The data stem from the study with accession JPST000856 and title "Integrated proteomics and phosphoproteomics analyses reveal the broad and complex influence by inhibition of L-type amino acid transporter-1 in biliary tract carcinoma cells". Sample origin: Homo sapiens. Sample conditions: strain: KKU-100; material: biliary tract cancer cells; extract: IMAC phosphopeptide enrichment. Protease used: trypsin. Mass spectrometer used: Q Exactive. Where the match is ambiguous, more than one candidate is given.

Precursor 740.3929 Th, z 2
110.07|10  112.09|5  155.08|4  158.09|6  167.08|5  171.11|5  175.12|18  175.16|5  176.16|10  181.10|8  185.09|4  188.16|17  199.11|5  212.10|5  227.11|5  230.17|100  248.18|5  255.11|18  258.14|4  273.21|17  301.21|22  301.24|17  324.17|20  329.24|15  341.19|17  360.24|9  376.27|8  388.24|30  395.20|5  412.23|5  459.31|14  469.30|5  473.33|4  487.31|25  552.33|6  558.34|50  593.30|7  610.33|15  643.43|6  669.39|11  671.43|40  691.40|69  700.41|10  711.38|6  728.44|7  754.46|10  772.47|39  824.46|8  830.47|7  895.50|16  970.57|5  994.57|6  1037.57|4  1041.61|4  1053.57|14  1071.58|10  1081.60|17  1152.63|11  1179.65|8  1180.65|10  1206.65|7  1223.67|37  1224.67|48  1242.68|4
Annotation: y1 (175.12); b1 (301.21); b2 (388.24); b3 (487.31); b4 (558.34); b5 (671.43); b6 (772.47); b8 (970.57); b9 (1041.61); y1-17 (158.09); y3-98 (341.19); y4-98 (412.23); y6-98 (610.33); y7-98 (711.38); y8-98 (824.46); y9-98 (895.50); y10-98 (994.57); y11-98 (1081.60); b3-18 (469.30); b6-18 (754.46); a1 (273.21); a2 (360.24); a3 (459.31); a5 (643.43); precursor-98(2+) (691.40); internal VA (171.11); internal TP-18 (181.10); internal TP (199.11); internal SVA (258.14); imm. R-17 (112.09); cleaved tag (230.17)
What it could be:
- (+229.16)-ASVALTPTAPS(+79.97)R: very high, 99%
Modified residues: a TMT 6/10/11-plex tag on the N-terminus and phosphorylation on S11; Calculated monoisotopic mass: 1478.7697 Da; Precursor mass error: +1.0 ppm; Explained intensity: 62%; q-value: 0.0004; From protein: Protein ITPRID2 (ITPRID2, P28290); Protein positions: 1151-1162; Neutral mass: 1478.771 Da; Residues the ladder does not order: P7-T8, P10-S11